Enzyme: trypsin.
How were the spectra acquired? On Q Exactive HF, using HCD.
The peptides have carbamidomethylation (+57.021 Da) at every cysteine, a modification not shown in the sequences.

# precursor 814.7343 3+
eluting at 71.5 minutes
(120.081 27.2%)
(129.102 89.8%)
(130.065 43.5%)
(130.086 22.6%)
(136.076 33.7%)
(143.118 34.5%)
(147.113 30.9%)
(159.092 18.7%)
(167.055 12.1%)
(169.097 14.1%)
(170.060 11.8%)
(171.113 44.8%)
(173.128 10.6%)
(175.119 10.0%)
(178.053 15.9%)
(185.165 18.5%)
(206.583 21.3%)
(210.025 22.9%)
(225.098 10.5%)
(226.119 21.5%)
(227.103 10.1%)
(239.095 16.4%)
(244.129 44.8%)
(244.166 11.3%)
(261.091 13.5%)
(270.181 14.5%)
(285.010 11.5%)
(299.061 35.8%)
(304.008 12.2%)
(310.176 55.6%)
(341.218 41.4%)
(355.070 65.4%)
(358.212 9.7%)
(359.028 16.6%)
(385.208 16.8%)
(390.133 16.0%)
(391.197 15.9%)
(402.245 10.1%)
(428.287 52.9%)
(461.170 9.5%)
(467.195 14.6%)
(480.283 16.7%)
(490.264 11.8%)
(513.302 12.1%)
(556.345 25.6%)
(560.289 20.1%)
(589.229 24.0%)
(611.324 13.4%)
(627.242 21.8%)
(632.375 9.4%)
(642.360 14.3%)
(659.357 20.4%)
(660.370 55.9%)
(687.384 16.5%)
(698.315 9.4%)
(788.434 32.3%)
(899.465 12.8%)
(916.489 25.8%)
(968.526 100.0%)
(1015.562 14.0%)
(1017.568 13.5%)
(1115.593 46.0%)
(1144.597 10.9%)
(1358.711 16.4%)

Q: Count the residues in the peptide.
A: The peptide is 23 residues long.

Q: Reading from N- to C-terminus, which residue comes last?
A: K = lysine.

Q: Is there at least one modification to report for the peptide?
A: No.

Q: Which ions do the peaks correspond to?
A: 147.113 = y1, 428.287 = y4, 556.345 = y6, 687.384 = y7, 788.434 = y8, 916.489 = y9, 1015.562 = y10, 261.091 = b2, 390.133 = b3, 461.170 = b4, 589.229 = b5, 129.102 = y1-H2O, 130.086 = y1-NH3, 899.465 = y9-NH3

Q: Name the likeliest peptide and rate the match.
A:
1. MEEAQPEMGPDVLVQTMGAPALK | 0.99
Another precursor seems to contribute: GLVDKFPLFMAVYK (2+), giving 171.113 = b2, 270.181 = b3, 310.176 = y2, 385.208 = b4, 480.283 = y4, 513.302 = b5, 611.324 = y5, 660.370 = b6, 968.526 = y8, 1115.593 = y9, 1358.711 = y11